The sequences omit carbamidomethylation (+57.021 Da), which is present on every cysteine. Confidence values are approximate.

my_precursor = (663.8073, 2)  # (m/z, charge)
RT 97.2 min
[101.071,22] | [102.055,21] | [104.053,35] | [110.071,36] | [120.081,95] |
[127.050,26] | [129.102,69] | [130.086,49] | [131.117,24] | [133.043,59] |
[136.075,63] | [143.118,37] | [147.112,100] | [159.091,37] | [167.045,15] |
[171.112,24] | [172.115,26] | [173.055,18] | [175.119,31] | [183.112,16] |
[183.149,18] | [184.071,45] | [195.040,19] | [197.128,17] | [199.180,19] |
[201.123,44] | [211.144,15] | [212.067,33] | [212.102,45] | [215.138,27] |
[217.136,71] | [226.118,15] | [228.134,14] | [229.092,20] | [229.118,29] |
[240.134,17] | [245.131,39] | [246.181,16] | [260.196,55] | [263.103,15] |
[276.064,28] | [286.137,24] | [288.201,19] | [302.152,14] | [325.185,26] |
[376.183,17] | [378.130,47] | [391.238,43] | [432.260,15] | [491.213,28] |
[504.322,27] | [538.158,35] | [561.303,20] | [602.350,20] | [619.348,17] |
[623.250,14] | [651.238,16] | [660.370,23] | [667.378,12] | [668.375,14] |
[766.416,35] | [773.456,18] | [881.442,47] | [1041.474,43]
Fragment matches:
- 104.053: Imm-M
- 120.081: Imm-F
- 129.102: y1-H2O
- 130.086: y1-NH3
- 133.043: Imm-C(cam)
- 147.112: y1
- 173.055: b2
- 260.196: y2
- 286.137: b3
- 378.130: DFD internal
- 391.238: y3
- 491.213: DFDL internal
- 504.322: y4
- 538.158: CDFD internal
- 619.348: y5
- 766.416: y6
- 881.442: y7
- 1041.474: y8
Top candidate: GDICDFDLMLK (0.99)

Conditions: Fecal proteins reduced (DTT), alkylated (iodoacetamide), SP3 bead clean-up, trypsin digestion, two peptide elution fractions; nanoLC on Acclaim PepMap C18 coupled via TriVersa NanoMate to Q Exactive HF, full MS 350-1550 m/z at 120,000 resolution, label-free. Sample details: organism: human gut metagenome; material: feces. For digestion, trypsin was used. Acquisition instrument: Q Exactive HF.